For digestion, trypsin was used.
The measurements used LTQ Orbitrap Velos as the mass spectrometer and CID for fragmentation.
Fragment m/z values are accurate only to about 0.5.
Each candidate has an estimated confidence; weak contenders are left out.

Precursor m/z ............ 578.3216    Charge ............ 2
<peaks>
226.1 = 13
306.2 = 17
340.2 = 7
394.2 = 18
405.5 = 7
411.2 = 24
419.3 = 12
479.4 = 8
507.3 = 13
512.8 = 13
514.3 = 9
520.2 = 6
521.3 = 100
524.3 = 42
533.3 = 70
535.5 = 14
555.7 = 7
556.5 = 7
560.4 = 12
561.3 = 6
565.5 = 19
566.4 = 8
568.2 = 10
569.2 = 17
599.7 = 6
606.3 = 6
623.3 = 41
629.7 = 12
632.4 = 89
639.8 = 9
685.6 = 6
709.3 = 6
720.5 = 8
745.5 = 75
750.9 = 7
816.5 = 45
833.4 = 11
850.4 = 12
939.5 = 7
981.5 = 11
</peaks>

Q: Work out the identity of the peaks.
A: 306.2 [y2 +MR] | 419.3 [y3 +I] | 533.3 [y4 +N] | 632.4 [y5 +V] | 745.5 [y6 +L] | 816.5 [y7 +A] | 521.3 [y9++ +PQ] | 340.2 [b4] | 411.2 [b5 +A] | 524.3 [b6 +L] | 623.3 [b7 +V] | 850.4 [b9 +NI] | 981.5 [b10 +M] | 394.2 [b5-NH3] | 507.3 [b6-NH3] | 606.3 [b7-NH3] | 720.5 [b8-NH3] | 833.4 [b9-NH3] | 569.2 [precursor-H2O++]

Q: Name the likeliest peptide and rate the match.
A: GGPQALVNIMR, 99%

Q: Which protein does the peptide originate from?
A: Catenin beta-1 (CTNNB1, P35222), residues 319 to 329.

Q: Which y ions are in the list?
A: y2, y3, y4, y5, y6, y7 and y9.

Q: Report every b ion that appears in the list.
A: b4, b5, b6, b7, b9 and b10.

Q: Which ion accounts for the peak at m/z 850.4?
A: m/z 850.4, ion b9, the first 9 residues (GGPQALVNI), charge 1+.